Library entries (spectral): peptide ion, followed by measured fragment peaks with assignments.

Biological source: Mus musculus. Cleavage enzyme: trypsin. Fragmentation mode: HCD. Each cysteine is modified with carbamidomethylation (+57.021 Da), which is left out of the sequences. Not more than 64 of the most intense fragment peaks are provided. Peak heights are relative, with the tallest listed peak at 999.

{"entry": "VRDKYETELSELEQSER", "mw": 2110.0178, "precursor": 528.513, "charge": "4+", "Mz": [129.066, 136.076, 147.114, 150.476, 158.094, 173.440, 175.119, 199.068, 217.083, 236.801, 241.123, 391.194, 428.228, 438.228, 475.288, 501.244, 502.233, 519.252, 553.804, 556.289, 567.797, 588.374, 590.384, 611.315, 613.262, 630.288, 631.281, 648.296, 675.831, 685.323, 701.456, 756.372, 761.380, 791.404, 812.492, 829.516, 884.427, 1090.513, 1134.570, 1220.542], "RelativeIntensity": [74, 108, 76, 107, 85, 768, 325, 92, 156, 92, 111, 552, 261, 109, 213, 221, 255, 999, 133, 281, 154, 281, 123, 130, 183, 413, 114, 750, 184, 429, 286, 143, 213, 199, 186, 157, 197, 107, 151, 115], "assignment": ["", "immonium Y", "", "", "y1-NH3", "", "y1", "", "internal SE", "", "", "y3", "", "", "", "y4-H2O", "", "y4", "", "", "b9²⁺", "", "", "b10²⁺", "", "y5-H2O", "", "y5", "b11²⁺", "", "", "", "y6", "b6", "", "", "", "", "b9", ""]}
Reliability: 99%